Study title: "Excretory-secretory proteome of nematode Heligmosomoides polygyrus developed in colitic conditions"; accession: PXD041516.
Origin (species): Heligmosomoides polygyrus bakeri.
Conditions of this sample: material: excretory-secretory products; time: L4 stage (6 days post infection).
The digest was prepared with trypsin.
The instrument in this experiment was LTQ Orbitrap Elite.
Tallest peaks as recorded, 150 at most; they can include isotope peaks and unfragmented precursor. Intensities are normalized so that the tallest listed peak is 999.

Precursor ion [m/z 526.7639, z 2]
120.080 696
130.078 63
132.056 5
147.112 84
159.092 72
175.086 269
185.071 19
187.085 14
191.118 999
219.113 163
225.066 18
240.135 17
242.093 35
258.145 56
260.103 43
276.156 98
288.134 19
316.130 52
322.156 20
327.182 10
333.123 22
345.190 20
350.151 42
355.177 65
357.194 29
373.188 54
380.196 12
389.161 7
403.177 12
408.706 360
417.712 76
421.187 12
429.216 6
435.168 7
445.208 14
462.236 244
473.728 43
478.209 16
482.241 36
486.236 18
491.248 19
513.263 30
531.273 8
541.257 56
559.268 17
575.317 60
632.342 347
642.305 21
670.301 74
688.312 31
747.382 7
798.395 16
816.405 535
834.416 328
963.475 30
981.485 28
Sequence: AFW(+15.99)GIWEK 90%
Modified residues: oxidation on W3
Chemical formula: C53H69N11O12
Monoisotopic mass: 1051.5127 Da
Precursor error: +0.5 ppm
Matched intensity: 84%
Backbone bonds with an ion: 7 of 7
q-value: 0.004
Protein: Myoglobin-1 (myb-1, G3C8V8)
Location: 129-136
Taxon: Heligmosomoides polygyrus
Interpreted peaks: 120.08 (imm(F)), 147.11 (y1), 159.09 (imm(W)), 191.12 (a2), 219.11 (b2), 258.15 (y2-H2O), 260.10 (int. W(+15.99)G), 276.16 (y2), 288.13 (int. WE-CO), 316.13 (int. WE), 322.16 (int. FW(+15.99)-CO), 350.15 (int. FW(+15.99)), 357.19 (int. GIW), 373.19 (int. W(+15.99)GI), 403.18 (b3-H2O), 408.71 (y6-H2O++), 417.71 (y6++), 421.19 (b3), 429.22 (int. IWE), 445.21 (y3-NH3), 462.24 (y3), 478.21 (b4), 482.24 (y7-H2O++), 486.24 (int. GIWE), 491.25 (y7++), 559.27 (int. W(+15.99)GIW), 575.32 (y4), 632.34 (y5), 816.41 (y6-H2O), 834.42 (y6), 963.48 (y7-H2O), 981.49 (y7)